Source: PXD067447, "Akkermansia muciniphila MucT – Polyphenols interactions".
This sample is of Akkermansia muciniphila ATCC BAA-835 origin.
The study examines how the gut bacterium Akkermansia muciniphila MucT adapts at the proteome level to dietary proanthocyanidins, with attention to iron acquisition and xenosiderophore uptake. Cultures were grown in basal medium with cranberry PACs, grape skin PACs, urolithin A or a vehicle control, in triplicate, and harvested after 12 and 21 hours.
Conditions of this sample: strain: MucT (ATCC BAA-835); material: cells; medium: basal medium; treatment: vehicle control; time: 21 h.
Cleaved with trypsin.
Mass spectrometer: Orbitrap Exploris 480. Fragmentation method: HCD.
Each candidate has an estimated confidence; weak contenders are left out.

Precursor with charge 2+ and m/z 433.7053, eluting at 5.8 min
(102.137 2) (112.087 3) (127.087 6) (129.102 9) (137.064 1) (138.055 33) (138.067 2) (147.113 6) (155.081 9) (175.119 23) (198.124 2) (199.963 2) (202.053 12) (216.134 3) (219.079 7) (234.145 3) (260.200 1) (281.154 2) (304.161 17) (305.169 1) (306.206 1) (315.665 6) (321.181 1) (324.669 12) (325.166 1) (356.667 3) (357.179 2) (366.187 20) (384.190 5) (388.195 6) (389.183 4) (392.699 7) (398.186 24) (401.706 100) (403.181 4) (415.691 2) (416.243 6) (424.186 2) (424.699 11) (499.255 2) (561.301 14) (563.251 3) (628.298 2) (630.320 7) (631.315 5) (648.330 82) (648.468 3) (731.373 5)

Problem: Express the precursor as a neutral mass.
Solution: 865.396 Da, calculated as (m/z − 1.00728) × 2.

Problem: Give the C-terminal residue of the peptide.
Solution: R (arginine).

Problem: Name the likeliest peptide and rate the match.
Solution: AM[Oxidation]SKEER
Match confidence: 98%

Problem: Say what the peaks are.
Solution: 112.087 -> R-NH3 immonium | 155.081 -> b2-CH4SO | 175.119 -> y1 | 198.124 -> internal SK-H2O | 216.134 -> internal SK | 219.079 -> b2 | 281.154 -> y4²⁺ | 304.161 -> y2 | 315.665 -> y5-H2O²⁺ | 324.669 -> y5²⁺ | 366.187 -> y6-CH4SO²⁺ | 389.183 -> y6-H2O²⁺ | 398.186 -> y6²⁺ | 401.706 -> p-CH4SO²⁺ | 424.699 -> p-H2O²⁺ | 561.301 -> y4 | 563.251 -> b5 | 628.298 -> b6-CH4SO | 630.320 -> y5-H2O | 648.330 -> y5 | 731.373 -> y6-CH4SO